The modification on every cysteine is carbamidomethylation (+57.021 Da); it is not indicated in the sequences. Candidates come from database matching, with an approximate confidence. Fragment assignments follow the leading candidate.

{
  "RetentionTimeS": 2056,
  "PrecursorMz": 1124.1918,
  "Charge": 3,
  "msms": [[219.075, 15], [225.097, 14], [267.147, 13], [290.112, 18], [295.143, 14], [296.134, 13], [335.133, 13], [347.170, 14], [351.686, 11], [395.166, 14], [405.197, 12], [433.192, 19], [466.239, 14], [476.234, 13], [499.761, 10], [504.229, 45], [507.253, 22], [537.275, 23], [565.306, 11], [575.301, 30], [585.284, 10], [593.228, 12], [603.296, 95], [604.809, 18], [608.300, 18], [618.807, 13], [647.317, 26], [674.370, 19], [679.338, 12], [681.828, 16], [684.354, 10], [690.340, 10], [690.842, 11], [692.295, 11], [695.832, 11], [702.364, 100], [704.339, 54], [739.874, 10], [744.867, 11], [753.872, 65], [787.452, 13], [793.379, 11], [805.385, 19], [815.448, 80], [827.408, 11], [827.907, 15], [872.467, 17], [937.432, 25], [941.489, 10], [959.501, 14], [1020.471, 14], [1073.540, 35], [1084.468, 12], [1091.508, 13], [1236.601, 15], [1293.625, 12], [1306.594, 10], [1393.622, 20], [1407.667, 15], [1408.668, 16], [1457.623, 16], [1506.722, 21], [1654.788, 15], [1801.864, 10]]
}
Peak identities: 225.097 [b2], 267.147 [int. FF-CO], 290.112 [int. AW(+31.99)], 295.143 [int. FF], 296.134 [b3], 335.133 [int. YGN], 347.170 [y2-H2O], 351.686 [b7^2], 405.197 [a4], 433.192 [b4], 476.234 [a5], 499.761 [b11-H2O^2], 504.229 [b5], 507.253 [y4], 537.275 [b12^2], 575.301 [a6], 585.284 [b6-H2O], 603.296 [b6], 608.300 [y5], 618.807 [b13^2], 647.317 [b14^2], 674.370 [a7], 679.338 [y6], 684.354 [b7-H2O], 702.364 [b7], 704.339 [b15^2], 744.867 [b16-H2O^2], 753.872 [b16^2], 787.452 [a8], 793.379 [y7], 815.448 [b8], 827.408 [b17^2], 827.907 [b17^2 isotope], 872.467 [b9], 937.432 [y9], 941.489 [b10-H2O], 959.501 [b10], 1020.471 [y10-CH4SO], 1073.540 [b12], 1084.468 [y10], 1091.508 [y11-CH4SO], 1236.601 [b13], 1293.625 [b14], 1306.594 [y13-CH4SO], 1393.622 [y14-CH4SO], 1407.667 [b15], 1408.668 [b15 isotope], 1457.623 [y14]
ID: HSAHAVVIGSGGYGNVFFLSTNAM(+15.99)GSNATAAW(+31.99)K (strong, 90%)
Monoisotopic mass: 3369.5837 Da
Share of listed intensity explained: 83%
Backbone bonds with an ion: 22 of 32
Residues whose order the peaks leave open: H1-S2, F18-L19, S20-A23, G25-S26, A30-K33

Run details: The material is from Flavobacterium johnsoniae UW101. Sample conditions: strain: UW101; material: soluble fraction; extract: SDS-PAGE gel bands, trypsin digest. Protease used: trypsin. These spectra were measured on Orbitrap Fusion Lumos.